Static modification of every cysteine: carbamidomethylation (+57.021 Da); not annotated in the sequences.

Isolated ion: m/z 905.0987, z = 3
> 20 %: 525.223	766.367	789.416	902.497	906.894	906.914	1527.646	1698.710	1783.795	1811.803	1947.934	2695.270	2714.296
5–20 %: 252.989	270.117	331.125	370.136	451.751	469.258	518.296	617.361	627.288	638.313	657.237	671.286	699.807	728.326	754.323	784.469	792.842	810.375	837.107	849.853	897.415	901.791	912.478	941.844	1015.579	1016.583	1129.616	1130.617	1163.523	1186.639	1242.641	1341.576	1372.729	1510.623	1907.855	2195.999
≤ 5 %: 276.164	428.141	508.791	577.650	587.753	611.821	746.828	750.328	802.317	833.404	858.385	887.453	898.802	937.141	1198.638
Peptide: AHGCVLQMGGSDQWGNILN[+0.9840]GVELTR - 0.95
PTMs: deamidation on N19; Elemental formula: C114H181N35O38S2; Theoretical neutral mass: 2712.2748 Da; Precursor error: -0.2 ppm; Protein: Tyrosine--tRNA ligase (tyrS, B8GWL9); Location: 193-217; Taxon: Caulobacter vibrioides; Neutral mass: 2712.274 Da
Fragment annotation:
| m/z | ion |
|---|---|
| 276.164 | y2 |
| 331.125 | int. SDQ |
| 451.751 | y8++ |
| 518.296 | y4 |
| 525.223 | b5 |
| 617.361 | y5 |
| 638.313 | b6 |
| 671.286 | b13++ |
| 766.367 | b7 |
| 789.416 | y7 |
| 792.842 | b15++ |
| 849.853 | b16++ |
| 897.415 | b8 |
| 902.497 | y8 |
| 1015.579 | y9 |
| 1016.583 | y9 13C |
| 1129.616 | y10 |
| 1186.639 | y11 |
| 1341.576 | b13 |
| 1372.729 | y12 |
| 1510.623 | b14-NH3 |
| 1527.646 | b14 |
| 1698.710 | b16 |
| 1783.795 | a17 |
| 1811.803 | b17 |
| 1907.855 | b18-NH3 |
| 1947.934 | y18 |
| 2195.999 | b21 |

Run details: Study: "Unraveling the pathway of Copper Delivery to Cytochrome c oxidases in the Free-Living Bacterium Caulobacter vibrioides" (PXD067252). The sample originates from Caulobacter vibrioides NA1000. The sample: strain: NA1000; material: whole cells. The protease used was trypsin. Note that the instrument was timsTOF Pro.